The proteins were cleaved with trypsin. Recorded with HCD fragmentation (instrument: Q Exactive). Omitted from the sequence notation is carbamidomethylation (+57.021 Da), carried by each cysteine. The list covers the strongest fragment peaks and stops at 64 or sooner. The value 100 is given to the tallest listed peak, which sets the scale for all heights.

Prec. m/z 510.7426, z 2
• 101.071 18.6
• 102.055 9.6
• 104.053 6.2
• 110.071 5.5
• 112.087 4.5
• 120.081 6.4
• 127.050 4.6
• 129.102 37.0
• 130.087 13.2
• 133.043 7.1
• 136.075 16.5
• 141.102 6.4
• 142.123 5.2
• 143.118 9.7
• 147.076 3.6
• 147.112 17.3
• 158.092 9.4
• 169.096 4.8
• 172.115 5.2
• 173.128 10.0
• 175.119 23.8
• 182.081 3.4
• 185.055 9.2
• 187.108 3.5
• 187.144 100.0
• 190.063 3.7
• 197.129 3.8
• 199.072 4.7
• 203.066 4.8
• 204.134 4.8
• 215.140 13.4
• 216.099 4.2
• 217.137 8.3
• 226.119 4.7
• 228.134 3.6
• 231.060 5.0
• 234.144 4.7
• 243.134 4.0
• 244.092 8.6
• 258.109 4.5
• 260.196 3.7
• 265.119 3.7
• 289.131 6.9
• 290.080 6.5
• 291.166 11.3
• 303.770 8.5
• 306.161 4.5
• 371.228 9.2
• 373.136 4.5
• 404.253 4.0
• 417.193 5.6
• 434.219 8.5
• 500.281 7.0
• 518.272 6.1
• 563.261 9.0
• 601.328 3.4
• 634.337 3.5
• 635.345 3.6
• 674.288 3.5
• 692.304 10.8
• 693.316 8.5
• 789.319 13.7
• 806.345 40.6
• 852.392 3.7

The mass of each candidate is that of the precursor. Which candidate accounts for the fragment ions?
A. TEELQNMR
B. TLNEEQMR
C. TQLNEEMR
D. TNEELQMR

Result: B, TLNEEQMR.

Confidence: very high, 99%
Fragment assignments:
a2	187.144
y6	806.345
y1	175.119
immonium Q	101.071
y6-17	789.319
b2	215.140
y5	692.304
immonium E	102.055
y1-17	158.092
y4	563.261
int. NE	244.092
y3	434.219
y2-17	289.131
immonium M	104.053
y3-17	417.193
immonium R-17	112.087
int. NEE	373.136
int. EQ	258.109
y2	306.161
int. NE-28	216.099
b2-18	197.129
int. LN	228.134
y5-18	674.288